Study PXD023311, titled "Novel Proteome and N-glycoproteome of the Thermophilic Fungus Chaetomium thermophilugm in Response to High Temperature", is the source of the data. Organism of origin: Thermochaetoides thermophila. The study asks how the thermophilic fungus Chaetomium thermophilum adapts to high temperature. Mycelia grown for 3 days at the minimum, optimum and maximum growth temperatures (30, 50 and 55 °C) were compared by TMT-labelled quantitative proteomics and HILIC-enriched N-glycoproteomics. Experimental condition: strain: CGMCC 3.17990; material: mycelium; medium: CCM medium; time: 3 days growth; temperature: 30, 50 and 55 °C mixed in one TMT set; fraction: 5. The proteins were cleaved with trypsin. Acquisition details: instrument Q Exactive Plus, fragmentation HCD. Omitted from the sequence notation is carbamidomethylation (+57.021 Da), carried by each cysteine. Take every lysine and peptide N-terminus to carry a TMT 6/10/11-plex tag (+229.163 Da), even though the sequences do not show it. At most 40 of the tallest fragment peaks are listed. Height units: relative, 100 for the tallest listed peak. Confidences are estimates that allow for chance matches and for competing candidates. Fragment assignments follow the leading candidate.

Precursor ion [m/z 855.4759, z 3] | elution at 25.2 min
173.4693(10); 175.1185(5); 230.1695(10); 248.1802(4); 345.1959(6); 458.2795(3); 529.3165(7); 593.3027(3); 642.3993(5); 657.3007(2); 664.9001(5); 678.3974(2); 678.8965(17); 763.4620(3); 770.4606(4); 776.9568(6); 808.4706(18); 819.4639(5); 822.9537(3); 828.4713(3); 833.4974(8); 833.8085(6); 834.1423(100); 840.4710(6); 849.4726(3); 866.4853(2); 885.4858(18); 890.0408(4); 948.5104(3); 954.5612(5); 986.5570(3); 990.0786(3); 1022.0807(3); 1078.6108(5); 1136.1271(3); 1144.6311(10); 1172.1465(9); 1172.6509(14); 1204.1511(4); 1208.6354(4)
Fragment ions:
  175.12 y1
  657.30 y5
  1208.64 y10
  840.47 y13^2+
  345.20 b1
  458.28 b2
  529.32 b3
  642.40 b4
  770.46 b5
  885.49 b6
  678.90 b9^2+
  776.96 b11^2+
  833.50 b12^2+
  890.04 b13^2+
  954.56 b14^2+
  990.08 b15^2+
  593.30 y5-CH4SO
  948.51 y8-CH4SO
  1144.63 y10-CH4SO
  808.47 y13-CH4SO^2+
  834.14 prec-CH4SO^3+
  849.47 prec-H2O^3+
  230.17 intact tag
Peptide call: DLALQDGGKPVLIEAM(+15.99)TYR (very high)
Modified residues: oxidation on M16
Molecular formula: C108[13C]8H192N26[15N]2O34S
Theoretical neutral mass: 2563.4086 Da
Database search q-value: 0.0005
From protein: 2-oxoisovalerate dehydrogenase subunit alpha (CTHT_0043530, G0S8V2)
Observed mass: 2563.406 Da
Order taken from the database: G7-K9, P10-V11, M16-Y18